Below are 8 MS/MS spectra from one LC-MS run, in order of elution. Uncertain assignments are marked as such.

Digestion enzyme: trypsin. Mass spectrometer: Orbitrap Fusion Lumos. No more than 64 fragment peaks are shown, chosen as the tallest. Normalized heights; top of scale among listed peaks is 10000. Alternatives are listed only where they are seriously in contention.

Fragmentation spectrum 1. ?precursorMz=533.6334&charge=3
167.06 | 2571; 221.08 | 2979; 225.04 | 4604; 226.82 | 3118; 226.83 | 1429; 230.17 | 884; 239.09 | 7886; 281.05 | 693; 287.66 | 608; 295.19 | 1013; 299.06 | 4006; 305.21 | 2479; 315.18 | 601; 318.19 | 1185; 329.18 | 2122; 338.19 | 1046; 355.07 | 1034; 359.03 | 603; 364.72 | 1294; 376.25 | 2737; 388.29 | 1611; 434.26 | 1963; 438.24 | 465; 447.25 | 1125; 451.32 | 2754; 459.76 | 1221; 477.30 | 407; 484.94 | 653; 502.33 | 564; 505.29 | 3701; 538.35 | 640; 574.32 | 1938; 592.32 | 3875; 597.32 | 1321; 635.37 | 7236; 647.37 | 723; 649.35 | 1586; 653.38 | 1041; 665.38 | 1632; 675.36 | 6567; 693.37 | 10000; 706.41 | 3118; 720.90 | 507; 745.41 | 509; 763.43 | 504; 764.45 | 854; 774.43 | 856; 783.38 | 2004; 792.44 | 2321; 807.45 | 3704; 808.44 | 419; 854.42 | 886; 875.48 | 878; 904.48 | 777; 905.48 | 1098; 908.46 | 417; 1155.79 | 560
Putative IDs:
1. [TMTpro]-AESTVTAD[Dehydrated]SK[TMTpro], about even
2. [TMTpro]-AESTVTADS[Dehydrated]K[TMTpro], less likely
Assigned peaks (first sequence): y1 +K[TMTpro] 451.32 | y2 +S 538.35 | y3 +D[Dehydrated] 635.37 | y3^2 318.19 | y4 +A 706.41 | y5 +T 807.45 | b1 +[TMTpro]-A 376.25 | b2 +E 505.29 | b3 +S 592.32 | b4 +T 693.37 | b5 +V 792.44 | b3-H2O 574.32 | b4-H2O 675.36 | b5-H2O 774.43 | b6-H2O 875.48 | a2 477.30 | a4 665.38 | a5 764.45 | cleaved tag 305.21

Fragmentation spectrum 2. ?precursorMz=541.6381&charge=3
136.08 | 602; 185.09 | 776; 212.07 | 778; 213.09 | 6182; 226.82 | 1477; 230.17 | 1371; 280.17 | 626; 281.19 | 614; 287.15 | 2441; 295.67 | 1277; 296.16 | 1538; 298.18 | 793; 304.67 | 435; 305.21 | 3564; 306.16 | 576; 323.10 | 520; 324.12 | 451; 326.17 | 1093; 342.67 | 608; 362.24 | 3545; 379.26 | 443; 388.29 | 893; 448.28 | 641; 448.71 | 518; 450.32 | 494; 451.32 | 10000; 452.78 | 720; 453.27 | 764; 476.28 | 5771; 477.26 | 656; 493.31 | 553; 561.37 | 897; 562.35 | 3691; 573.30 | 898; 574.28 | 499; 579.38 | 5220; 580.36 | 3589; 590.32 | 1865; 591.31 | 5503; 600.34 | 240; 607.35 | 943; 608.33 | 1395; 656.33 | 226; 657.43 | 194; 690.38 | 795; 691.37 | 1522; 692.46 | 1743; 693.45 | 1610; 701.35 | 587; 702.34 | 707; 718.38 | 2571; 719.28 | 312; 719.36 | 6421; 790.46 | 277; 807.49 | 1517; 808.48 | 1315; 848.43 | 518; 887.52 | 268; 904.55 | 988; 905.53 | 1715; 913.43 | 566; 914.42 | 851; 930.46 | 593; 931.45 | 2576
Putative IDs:
1. [TMTpro]-GNN[Deamidated]QPDIQK[TMTpro], more likely than not
2. [TMTpro]-GNNQ[Deamidated]PDIQK[TMTpro], less likely
3. [TMTpro]-GN[Deamidated]NQPDIQK[TMTpro], less likely
Assigned peaks (first sequence): y1 +K[TMTpro] 451.32 | y2 +Q 579.38 | y3 +I 692.46 | y4 +D 807.49 | y5 +P 904.55 | y5^2 452.78 | b1 +[TMTpro]-G 362.24 | b2 +N 476.28 | b3 +N[Deamidated] 591.31 | b4 +Q 719.36 | b6 +PD 931.45 | y2-H2O 561.37 | y2-NH3 562.35 | y4-NH3 790.46 | y5-NH3 887.52 | b3-H2O 573.30 | b3-NH3 574.28 | b4-H2O 701.35 | b4-NH3 702.34 | b6-H2O 913.43 | b6-NH3 914.42 | a2 448.28 | a4 691.37 | int(PD-CO) 185.09 | int(PD) 213.09 | int(PDI) 326.17 | cleaved tag 305.21

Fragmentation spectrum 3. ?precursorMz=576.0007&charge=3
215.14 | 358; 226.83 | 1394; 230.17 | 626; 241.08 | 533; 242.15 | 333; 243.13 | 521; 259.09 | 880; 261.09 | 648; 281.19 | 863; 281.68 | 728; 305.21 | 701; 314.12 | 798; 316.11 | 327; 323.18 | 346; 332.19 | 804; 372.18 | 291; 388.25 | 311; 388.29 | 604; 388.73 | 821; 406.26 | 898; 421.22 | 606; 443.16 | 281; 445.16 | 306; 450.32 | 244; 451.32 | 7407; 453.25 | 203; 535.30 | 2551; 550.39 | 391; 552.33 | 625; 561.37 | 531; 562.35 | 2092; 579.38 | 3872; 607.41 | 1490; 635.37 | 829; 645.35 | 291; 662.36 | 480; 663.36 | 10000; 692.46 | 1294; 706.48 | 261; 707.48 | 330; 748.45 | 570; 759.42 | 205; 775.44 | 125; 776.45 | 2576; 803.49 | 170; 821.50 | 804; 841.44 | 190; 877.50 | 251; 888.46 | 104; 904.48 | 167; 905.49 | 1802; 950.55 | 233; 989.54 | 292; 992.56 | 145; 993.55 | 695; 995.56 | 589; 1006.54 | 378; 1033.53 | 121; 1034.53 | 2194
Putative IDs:
1. [TMTpro]-TQ[Deamidated]QIEELQK[TMTpro], almost certain
Mods: a TMTpro tag on the N-terminus, deamidation on Q2 and a TMTpro tag on K9
Mass error: -0.2 ppm
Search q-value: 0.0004
Residues whose order the peaks leave open: none
Assigned peaks: y1 +K[TMTpro] 451.32 | y2 +Q 579.38 | y3 +L 692.46 | y4 +E 821.50 | y5 +E 950.55 | b1 +[TMTpro]-T 406.26 | b2 +Q[Deamidated] 535.30 | b3 +Q 663.36 | b4 +I 776.45 | b5 +E 905.49 | b6 +E 1034.53 | y2-H2O 561.37 | y2-NH3 562.35 | y2-NH3^2 281.68 | y4-H2O 803.49 | b3-H2O 645.35 | b4-NH3 759.42 | b5-NH3 888.46 | a3 635.37 | a4 748.45 | a5 877.50 | a6 1006.54 | int(IE-CO) 215.14 | int(EE-H2O) 241.08 | int(QI) 242.15 | int(IE) 243.13 | int(EE) 259.09 | int(IEE) 372.18 | cleaved tag 305.21

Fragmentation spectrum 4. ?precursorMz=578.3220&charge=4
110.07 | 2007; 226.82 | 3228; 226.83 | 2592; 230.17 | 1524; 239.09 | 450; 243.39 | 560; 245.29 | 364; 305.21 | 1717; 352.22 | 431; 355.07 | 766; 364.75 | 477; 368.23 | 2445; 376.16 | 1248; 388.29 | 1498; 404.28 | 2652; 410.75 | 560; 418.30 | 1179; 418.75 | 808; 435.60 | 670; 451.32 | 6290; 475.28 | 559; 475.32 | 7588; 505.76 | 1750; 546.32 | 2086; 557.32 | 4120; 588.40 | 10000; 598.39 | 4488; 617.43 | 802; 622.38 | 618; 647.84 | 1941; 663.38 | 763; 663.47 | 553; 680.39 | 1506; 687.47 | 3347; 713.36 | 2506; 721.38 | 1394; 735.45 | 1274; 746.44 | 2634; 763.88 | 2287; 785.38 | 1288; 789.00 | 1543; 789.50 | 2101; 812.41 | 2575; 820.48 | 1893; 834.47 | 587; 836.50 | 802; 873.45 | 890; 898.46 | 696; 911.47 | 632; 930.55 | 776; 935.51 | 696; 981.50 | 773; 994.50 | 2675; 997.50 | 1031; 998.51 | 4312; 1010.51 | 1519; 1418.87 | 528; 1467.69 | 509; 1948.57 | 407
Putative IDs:
1. [TMTpro]-VALVPTMGNLHD[Dehydrated]GHMK[TMTpro], highly likely
Mods: a TMTpro tag on the N-terminus, dehydration on D12 and a TMTpro tag on K16
Mass error: -1.9 ppm
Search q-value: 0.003
Residues whose order the peaks leave open: G8-L10, D12-M15
Assigned peaks: y1 +K[TMTpro] 451.32 | y5 873.45 | y6 +H 1010.51 | y6^2 505.76 | y9^2 +GNL 647.84 | y10^2 +M 713.36 | y11^2 +T 763.88 | y12^2 +P 812.41 | b1 +[TMTpro]-V 404.28 | b2 +A 475.32 | b3 +L 588.40 | b4 +V 687.47 | imm(H) 110.07 | cleaved tag 305.21

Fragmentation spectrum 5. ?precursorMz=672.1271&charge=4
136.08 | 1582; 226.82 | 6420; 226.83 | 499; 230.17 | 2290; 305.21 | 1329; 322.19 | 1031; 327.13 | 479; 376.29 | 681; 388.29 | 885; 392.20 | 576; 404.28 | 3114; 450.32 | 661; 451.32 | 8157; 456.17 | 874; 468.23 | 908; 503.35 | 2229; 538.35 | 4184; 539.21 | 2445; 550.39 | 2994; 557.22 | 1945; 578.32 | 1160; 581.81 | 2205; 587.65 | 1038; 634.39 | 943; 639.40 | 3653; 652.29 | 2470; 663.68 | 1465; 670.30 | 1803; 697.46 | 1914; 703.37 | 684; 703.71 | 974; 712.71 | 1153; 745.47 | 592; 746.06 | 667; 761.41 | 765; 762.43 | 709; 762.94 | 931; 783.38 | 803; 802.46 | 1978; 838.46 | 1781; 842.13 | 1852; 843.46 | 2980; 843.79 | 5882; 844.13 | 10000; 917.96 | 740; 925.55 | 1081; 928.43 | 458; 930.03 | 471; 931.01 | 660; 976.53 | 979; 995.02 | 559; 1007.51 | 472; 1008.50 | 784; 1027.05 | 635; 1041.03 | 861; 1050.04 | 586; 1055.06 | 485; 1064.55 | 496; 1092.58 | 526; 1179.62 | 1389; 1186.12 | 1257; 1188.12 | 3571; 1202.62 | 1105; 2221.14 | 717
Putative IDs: no confident match

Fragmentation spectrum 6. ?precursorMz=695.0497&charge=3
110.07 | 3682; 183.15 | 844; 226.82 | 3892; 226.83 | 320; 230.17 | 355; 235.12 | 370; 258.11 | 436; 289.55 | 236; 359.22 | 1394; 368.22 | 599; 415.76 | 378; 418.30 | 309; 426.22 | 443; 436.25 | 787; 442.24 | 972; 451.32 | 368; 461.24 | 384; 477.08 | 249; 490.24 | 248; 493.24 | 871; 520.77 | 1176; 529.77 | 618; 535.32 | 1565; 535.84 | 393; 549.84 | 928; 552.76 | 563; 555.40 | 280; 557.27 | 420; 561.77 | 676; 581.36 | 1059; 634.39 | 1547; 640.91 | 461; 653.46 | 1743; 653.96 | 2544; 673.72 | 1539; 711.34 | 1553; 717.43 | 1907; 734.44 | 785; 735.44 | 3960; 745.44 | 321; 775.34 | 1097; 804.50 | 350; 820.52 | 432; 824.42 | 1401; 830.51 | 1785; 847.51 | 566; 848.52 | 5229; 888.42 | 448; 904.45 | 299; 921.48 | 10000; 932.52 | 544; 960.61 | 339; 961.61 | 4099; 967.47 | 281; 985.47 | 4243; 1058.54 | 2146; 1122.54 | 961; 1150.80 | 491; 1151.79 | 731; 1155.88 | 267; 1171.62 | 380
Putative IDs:
1. [TMTpro]-MVVTLIHPIAM[Oxidation]DD[Dehydrated]GLR, more likely than not
2. [TMTpro]-MVVTLIHPIAM[Oxidation]D[Dehydrated]DGLR, less likely
Assigned peaks (first sequence): y4 442.24 | y5 +D 557.27 | y7 +AM[Oxidation] 775.34 | y8 +I 888.42 | y9 +P 985.47 | y9^2 493.24 | y10 +H 1122.54 | y10^2 561.77 | b1 +[TMTpro]-M 436.25 | b2 +V 535.32 | b3 +V 634.39 | b4 +T 735.44 | b5 +L 848.52 | b6 +I 961.61 | b7^2 +H 549.84 | y7-CH4SO 711.34 | y8-CH4SO 824.42 | y9-CH4SO 921.48 | y9-H2O 967.47 | y9-CH4SO^2 461.24 | y10-CH4SO 1058.54 | y10-CH4SO^2 529.77 | y10-H2O^2 552.76 | y11-CH4SO 1171.62 | b4-H2O 717.43 | b5-H2O 830.51 | parent-CH4SO^3 673.72 | int(HP) 235.12 | imm(H) 110.07

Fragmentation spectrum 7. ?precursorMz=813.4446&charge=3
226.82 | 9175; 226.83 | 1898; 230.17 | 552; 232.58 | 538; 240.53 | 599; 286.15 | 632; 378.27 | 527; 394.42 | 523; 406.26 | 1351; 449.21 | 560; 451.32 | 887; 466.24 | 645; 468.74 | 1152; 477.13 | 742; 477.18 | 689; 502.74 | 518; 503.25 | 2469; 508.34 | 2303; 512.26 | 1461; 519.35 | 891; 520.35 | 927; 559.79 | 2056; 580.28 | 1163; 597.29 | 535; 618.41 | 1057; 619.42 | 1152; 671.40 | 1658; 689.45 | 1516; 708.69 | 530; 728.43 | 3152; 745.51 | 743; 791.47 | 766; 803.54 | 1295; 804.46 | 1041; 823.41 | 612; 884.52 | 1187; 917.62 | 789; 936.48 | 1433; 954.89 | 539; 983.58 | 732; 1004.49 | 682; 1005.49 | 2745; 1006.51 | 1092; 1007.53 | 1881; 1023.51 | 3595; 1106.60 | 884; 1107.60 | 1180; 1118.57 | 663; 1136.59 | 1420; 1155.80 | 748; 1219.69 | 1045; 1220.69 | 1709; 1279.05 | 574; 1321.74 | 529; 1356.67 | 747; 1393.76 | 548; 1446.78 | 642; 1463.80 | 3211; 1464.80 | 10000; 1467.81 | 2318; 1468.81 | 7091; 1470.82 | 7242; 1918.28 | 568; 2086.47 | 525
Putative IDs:
1. [TMTpro]-INDW[Dioxidation]ASIYGVVGVGYGK[TMTpro], more likely than not
Assigned peaks: y1 +K[TMTpro] 451.32 | y2 +G 508.34 | y3 +Y 671.40 | y4 +G 728.43 | y6 +GV 884.52 | y7 +V 983.58 | b5 936.48 | b6 +S 1023.51 | b7 +I 1136.59 | b9 +YG 1356.67 | b6-H2O 1005.49 | b7-H2O 1118.57

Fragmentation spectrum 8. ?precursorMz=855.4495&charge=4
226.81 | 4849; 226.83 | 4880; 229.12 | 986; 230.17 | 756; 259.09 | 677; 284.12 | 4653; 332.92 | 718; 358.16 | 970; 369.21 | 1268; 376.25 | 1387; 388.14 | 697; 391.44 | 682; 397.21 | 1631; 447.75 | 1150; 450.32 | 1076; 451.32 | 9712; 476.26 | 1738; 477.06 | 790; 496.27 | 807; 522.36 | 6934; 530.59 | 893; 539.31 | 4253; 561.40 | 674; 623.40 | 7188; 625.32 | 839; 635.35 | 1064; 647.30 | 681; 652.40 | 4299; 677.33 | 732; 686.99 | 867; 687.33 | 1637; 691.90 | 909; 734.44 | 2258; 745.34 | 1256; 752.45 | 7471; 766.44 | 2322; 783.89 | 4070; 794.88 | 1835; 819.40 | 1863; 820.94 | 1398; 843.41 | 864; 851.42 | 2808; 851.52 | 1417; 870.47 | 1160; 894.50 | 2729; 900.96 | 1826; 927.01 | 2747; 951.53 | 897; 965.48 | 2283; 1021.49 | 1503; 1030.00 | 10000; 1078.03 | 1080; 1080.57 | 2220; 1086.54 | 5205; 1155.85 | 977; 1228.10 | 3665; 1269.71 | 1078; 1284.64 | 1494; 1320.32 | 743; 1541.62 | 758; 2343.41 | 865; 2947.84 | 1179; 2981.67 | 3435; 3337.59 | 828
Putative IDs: unknown